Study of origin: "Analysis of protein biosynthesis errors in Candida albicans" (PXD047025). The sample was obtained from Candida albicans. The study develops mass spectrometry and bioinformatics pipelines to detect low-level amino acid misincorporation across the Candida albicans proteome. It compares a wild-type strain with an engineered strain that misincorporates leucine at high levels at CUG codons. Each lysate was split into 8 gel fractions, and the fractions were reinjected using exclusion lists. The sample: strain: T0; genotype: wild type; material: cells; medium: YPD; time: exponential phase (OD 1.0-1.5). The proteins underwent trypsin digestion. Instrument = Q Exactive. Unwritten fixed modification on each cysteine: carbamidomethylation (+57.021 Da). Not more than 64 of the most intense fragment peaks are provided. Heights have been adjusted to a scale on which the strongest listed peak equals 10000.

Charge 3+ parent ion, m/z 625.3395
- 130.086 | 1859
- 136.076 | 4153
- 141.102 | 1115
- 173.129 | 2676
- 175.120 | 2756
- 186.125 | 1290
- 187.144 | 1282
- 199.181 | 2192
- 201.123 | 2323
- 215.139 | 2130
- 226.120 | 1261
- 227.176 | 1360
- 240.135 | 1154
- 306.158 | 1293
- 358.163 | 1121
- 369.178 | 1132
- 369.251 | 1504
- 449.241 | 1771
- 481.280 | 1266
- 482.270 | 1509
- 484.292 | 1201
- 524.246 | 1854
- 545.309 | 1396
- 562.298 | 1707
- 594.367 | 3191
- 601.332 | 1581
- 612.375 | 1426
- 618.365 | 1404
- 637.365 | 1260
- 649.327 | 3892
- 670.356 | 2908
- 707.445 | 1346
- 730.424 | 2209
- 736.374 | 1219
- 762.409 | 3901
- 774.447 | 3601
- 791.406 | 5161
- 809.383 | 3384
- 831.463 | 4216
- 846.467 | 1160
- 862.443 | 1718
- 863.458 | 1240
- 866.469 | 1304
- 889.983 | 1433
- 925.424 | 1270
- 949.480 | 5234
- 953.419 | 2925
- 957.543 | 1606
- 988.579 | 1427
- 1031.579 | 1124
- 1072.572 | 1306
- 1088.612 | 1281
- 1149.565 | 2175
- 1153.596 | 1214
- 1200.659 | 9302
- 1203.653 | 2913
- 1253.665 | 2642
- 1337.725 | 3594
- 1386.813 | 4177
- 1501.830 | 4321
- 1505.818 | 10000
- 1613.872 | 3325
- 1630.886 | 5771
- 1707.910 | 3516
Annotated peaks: 484.292 = y4; 791.406 = y7; 862.443 = y8; 949.480 = y9; 1149.565 = y11; 612.375 = b6; 130.086 = y1-17; 369.178 = b4-17; 481.280 = b5-18; 482.270 = b5-17; 594.367 = b6-18; 707.445 = b7-18; 136.076 = imm. Y
Matches:
#1 QGSLLLIAESAGSYSHIK [90%]
PTMs: none; Calculated monoisotopic mass: 1872.9945 Da; Precursor error: +1.1 ppm; Share of listed intensity explained: 20%; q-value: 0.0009; Protein match: 25S rRNA (Uracil2843-N3)-methyltransferase (CAALFM_CR01780WA, A0A1D8PS23); Residues: 238-255; Order not fixed by the main ion series: Q1-L6, A8-E9, G12-Y14, S15-K18